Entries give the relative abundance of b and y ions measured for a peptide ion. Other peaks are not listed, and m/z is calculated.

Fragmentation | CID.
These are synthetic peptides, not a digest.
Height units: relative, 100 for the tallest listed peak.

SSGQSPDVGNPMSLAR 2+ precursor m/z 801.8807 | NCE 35
246.156; 3 "y2+" / 359.240; 4 "y3+"
360.151; 6 "b4+" / 446.272; 12 "y4+"
447.183; 18 "b5+" / 544.236; 2 "b6+"
577.313; 2 "y5+" / 578.793; 14 "y11++"
659.263; 6 "b7+" / 674.365; 55 "y6+"
686.338; 6 "y13++" / 758.332; 33 "b8+"
788.408; 11 "y7+" / 815.353; 3 "b9+"
845.430; 85 "y8+" / 929.396; 20 "b10+"
944.498; 14 "y9+" / 1059.525; 5 "y10+"
1156.578; 100 "y11+" / 1157.489; 73 "b12+"
1243.610; 34 "y12+" / 1244.521; 24 "b13+"
1357.605; 5 "b14+" / 1428.642; 5 "b15+"

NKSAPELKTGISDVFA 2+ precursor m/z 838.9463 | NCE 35
243.145; 2 "b2+" / 330.177; 5 "b3+"
336.192; 2 "y3+" / 401.214; 27 "b4+"
434.748; 1 "b8++" / 451.219; 2 "y4+"
469.253; 3 "y9++" / 485.272; 4 "b9++"
498.267; 9 "b5+" / 513.783; 4 "b10++"
525.795; 2 "y10++" / 538.251; 6 "y5+"
570.325; 3 "b11++" / 590.316; 3 "y11++"
613.841; 7 "b12++" / 627.310; 26 "b6+"
638.843; 2 "y12++" / 651.335; 7 "y6+"
671.354; 42 "b13++" / 674.361; 6 "y13++"
708.356; 17 "y7+" / 717.877; 25 "y14++"
720.888; 78 "b14++" / 740.394; 28 "b7+"
781.925; 61 "y15++" / 794.422; 100 "b15++"
809.404; 14 "y8+" / 868.489; 13 "b8+"
937.499; 15 "y9+" / 969.536; 9 "b9+"
1026.558; 4 "b10+" / 1050.583; 11 "y10+"
1139.642; 19 "b11+" / 1179.626; 3 "y11+"
1226.674; 6 "b12+" / 1276.678; 59 "y12+"
1341.701; 6 "b13+" / 1347.715; 16 "y13+"
1434.747; 27 "y14+" / 1440.769; 7 "b14+"

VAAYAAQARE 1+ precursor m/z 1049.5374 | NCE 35
304.162; 2 "y2+" / 375.199; 3 "y3+"
405.213; 4 "b4+" / 476.250; 9 "b5+"
503.257; 3 "y4+" / 547.287; 16 "b6+"
574.294; 7 "y5+" / 645.331; 9 "y6+"
675.346; 12 "b7+" / 746.383; 17 "b8+"
808.395; 13 "y7+" / 879.432; 11 "y8+"
902.484; 100 "b9+" / 950.469; 4 "y9+"

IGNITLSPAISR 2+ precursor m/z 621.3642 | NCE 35
262.151; 5 "y2+" / 285.156; 20 "b3+"
375.235; 2 "y3+" / 398.240; 23 "b4+"
446.272; 1 "y4+" / 499.287; 12 "b5+"
536.311; 6 "y10++" / 543.325; 46 "y5+"
564.822; 6 "y11++" / 612.372; 61 "b6+"
630.357; 70 "y6+" / 699.404; 8 "b7+"
743.441; 45 "y7+" / 844.489; 100 "y8+"
867.493; 2 "b9+" / 957.573; 8 "y9+"
980.578; 5 "b10+" / 1071.616; 1 "y10+"
1128.637; 1 "y11+"

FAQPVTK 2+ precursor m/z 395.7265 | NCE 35
147.113; 3 "y1+" / 219.113; 46 "b2+"
248.160; 6 "y2+" / 286.674; 4 "y5++"
347.171; 24 "b3+" / 444.224; 70 "b4+"
543.293; 4 "b5+" / 572.340; 100 "y5+"
643.377; 20 "y6+" / 644.340; 9 "b6+"

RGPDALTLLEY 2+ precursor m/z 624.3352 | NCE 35
182.081; 4 "y1+" / 311.124; 11 "y2+"
356.193; 3 "b7++" / 412.735; 7 "b8++"
424.208; 8 "y3+" / 426.210; 3 "b4+"
469.277; 34 "b9++" / 497.247; 2 "b5+"
533.798; 100 "b10++" / 537.292; 5 "y4+"
610.331; 10 "b6+" / 638.340; 4 "y5+"
711.378; 7 "b7+" / 751.424; 1 "y6+"
824.462; 23 "b8+" / 937.488; 42 "y8+"
1066.589; 18 "b10+"

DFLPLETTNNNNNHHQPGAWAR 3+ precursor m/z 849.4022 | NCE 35
263.103; 3 "b2+" / 376.187; 3 "b3+"
657.347; 5 "y6+" / 715.366; 2 "b6+"
758.351; 3 "y13++" / 815.372; 5 "y14++"
816.414; 2 "b7+" / 865.896; 5 "y15++"
916.420; 16 "y16++" / 917.461; 3 "b8+"
945.430; 3 "b16++" / 980.941; 12 "y17++"
1037.484; 5 "y18++" / 1086.010; 100 "y19++"
1142.552; 5 "y20++"

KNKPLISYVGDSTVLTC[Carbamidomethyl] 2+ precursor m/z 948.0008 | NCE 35
280.096; 4 "y2+" / 371.240; 8 "b3+"
393.180; 9 "y3+" / 468.293; 1 "b4+"
492.249; 2 "y4+" / 522.316; 3 "b9++"
550.827; 1 "b10++" / 581.377; 8 "b5+"
593.296; 2 "y5+" / 608.340; 2 "b11++"
651.856; 1 "b12++" / 680.328; 9 "y6+"
694.461; 44 "b6+" / 702.380; 6 "b13++"
751.914; 20 "b14++" / 781.493; 15 "b7+"
795.355; 10 "y7+" / 808.456; 71 "b15++"
826.932; 2 "y15++" / 852.377; 11 "y8+"
858.980; 100 "b16++" / 883.953; 13 "y16++"
1043.625; 49 "b9+" / 1100.646; 8 "b10+"
1114.509; 8 "y10+" / 1201.541; 12 "y11+"
1215.673; 49 "b11+" / 1302.705; 6 "b12+"
1314.625; 3 "y12+" / 1403.753; 9 "b13+"
1502.821; 37 "b14+" / 1524.761; 11 "y14+"
1615.905; 17 "b15+" / 1652.856; 3 "y15+"
1716.953; 3 "b16+"

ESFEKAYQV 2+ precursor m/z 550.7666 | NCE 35
217.082; 5 "b2+" / 246.145; 45 "y2+"
346.666; 2 "b6++" / 364.150; 5 "b3+"
409.208; 28 "y3+" / 428.198; 26 "b7++"
442.729; 16 "y7++" / 480.245; 14 "y4+"
486.245; 3 "y8++" / 492.227; 100 "b8++"
493.193; 47 "b4+" / 608.340; 40 "y5+"
621.288; 10 "b5+" / 692.325; 10 "b6+"
737.383; 19 "y6+" / 855.388; 47 "b7+"
884.451; 19 "y7+" / 983.447; 22 "b8+"

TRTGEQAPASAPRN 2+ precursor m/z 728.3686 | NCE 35
258.156; 6 "b2+" / 386.215; 12 "y3+"
416.225; 6 "b4+" / 457.252; 6 "y4+"
544.284; 53 "y5+" / 545.268; 59 "b5+"
615.321; 6 "y6+" / 662.342; 76 "b13++"
673.326; 29 "b6+" / 677.845; 29 "y13++"
712.374; 100 "y7+" / 744.363; 35 "b7+"
783.411; 29 "y8+" / 911.469; 59 "y9+"
912.453; 29 "b9+" / 1040.512; 6 "y10+"
1070.522; 76 "b11+" / 1097.533; 6 "y11+"
1198.581; 29 "y12+"

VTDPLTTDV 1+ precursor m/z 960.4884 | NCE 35
316.150; 1 "b3+" / 413.203; 4 "b4+"
435.209; 4 "y4+" / 526.287; 29 "b5+"
627.335; 57 "b6+" / 645.345; 100 "y6+"
728.383; 86 "b7+" / 760.372; 34 "y7+"
843.409; 79 "b8+" / 861.420; 3 "y8+"

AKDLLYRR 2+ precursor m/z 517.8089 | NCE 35
175.119; 14 "y1+" / 200.139; 7 "b2+"
214.629; 2 "b4++" / 271.171; 1 "b5++"
304.187; 3 "y4++" / 315.166; 7 "b3+"
331.220; 4 "y2+" / 352.703; 2 "b6++"
360.729; 100 "y5++" / 418.243; 21 "y6++"
428.250; 4 "b4+" / 430.753; 2 "b7++"
482.290; 6 "y7++" / 494.283; 8 "y3+"
541.334; 3 "b5+" / 607.367; 4 "y4+"
704.398; 6 "b6+" / 720.452; 7 "y5+"
835.478; 5 "y6+" / 860.499; 17 "b7+"

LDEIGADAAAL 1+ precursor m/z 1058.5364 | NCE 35
358.161; 1 "b3+" / 471.245; 1 "b4+"
588.299; 4 "y7+" / 599.304; 3 "b6+"
701.383; 4 "y8+" / 714.330; 8 "b7+"
785.368; 17 "b8+" / 830.425; 3 "y9+"
856.405; 70 "b9+" / 927.442; 100 "b10+"

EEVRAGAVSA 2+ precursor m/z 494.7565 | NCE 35
177.087; 100 "y2+" / 259.092; 6 "b2+"
276.155; 19 "y3+" / 347.193; 6 "y4+"
358.161; 2 "b3+" / 404.214; 8 "y5+"
406.717; 13 "b8++" / 430.235; 2 "y9++"
450.233; 60 "b9++" / 475.251; 9 "y6+"
514.262; 6 "b4+" / 585.299; 4 "b5+"
631.352; 15 "y7+" / 642.321; 6 "b6+"
713.358; 15 "b7+" / 730.421; 11 "y8+"
812.426; 75 "b8+" / 899.458; 2 "b9+"